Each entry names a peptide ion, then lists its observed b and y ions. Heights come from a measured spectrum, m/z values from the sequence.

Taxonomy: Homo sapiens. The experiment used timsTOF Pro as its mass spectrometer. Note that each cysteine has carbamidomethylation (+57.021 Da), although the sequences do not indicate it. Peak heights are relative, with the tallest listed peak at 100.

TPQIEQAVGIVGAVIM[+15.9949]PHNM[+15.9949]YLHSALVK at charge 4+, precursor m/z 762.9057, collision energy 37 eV
327.166 (100) = b3;
430.302 (44) = y4;
440.250 (53) = b4;
713.369 (83) = y12²⁺;
768.389 (14) = b7;
843.429 (77) = y14²⁺;
867.457 (96) = b8;
892.963 (16) = y15²⁺;
924.479 (79) = b9;
929.498 (31) = b18²⁺;
956.992 (88) = y17²⁺;
1037.563 (52) = b10

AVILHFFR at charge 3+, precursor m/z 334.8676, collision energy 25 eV
303.661 (21) = y4²⁺;
322.187 (14) = y2;
469.256 (100) = y3;
606.315 (22) = y4;
719.399 (12) = y5;
832.483 (13) = y6

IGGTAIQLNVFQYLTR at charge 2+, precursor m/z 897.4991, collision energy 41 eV
276.167 (49) = y2;
329.182 (26) = b4;
389.251 (78) = y3;
400.219 (82) = b5;
513.303 (60) = b6;
552.314 (83) = y4;
641.362 (77) = b7;
680.373 (95) = y5;
754.446 (52) = b8;
827.441 (100) = y6;
868.489 (7) = b9;
926.509 (39) = y7;
967.557 (17) = b10;
1040.552 (87) = y8;
1153.636 (54) = y9;
1281.695 (58) = y10;
1394.779 (53) = y11;
1680.907 (7) = y15

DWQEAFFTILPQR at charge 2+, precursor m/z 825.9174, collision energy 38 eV
302.114 (43) = b2;
400.230 (76) = y3;
430.172 (38) = b3;
513.314 (58) = y4;
559.215 (51) = b4;
626.398 (57) = y5;
630.252 (9) = b5;
727.446 (86) = y6;
874.515 (60) = y7;
924.389 (25) = b7;
1021.583 (100) = y8;
1025.436 (36) = b8;
1092.620 (45) = y9;
1221.663 (47) = y10;
1349.721 (10) = y11

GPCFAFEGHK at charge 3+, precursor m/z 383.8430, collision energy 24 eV
315.112 (64) = b3;
341.193 (53) = y3;
462.181 (27) = b4;
470.236 (40) = y4;
498.224 (100) = y8²⁺;
533.218 (50) = b5;
617.304 (21) = y5;
688.341 (44) = y6;
835.410 (51) = y7;
995.440 (24) = y8

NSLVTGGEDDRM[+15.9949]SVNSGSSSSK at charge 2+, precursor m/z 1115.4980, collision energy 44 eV
202.082 (100) = b2;
408.209 (98) = y4;
552.262 (34) = y6;
572.304 (76) = b6;
753.337 (60) = y8;
873.395 (13) = b9;
1357.601 (29) = y13;
1378.590 (11) = b13

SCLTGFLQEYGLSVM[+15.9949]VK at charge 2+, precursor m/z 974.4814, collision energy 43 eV
248.070 (47) = b2;
361.154 (100) = b3;
393.217 (75) = y3;
462.202 (44) = b4;
492.285 (43) = y4;
519.223 (52) = b5;
579.317 (62) = y5;
666.292 (55) = b6;
692.401 (77) = y6;
749.423 (99) = y7;
779.376 (39) = b7;
907.434 (64) = b8;
912.486 (38) = y8;
1036.477 (44) = b9;
1041.529 (35) = y9;
1169.587 (38) = y10;
1199.540 (60) = b10;
1256.562 (53) = b11;
1282.671 (10) = y11;
1429.740 (38) = y12;
1486.761 (47) = y13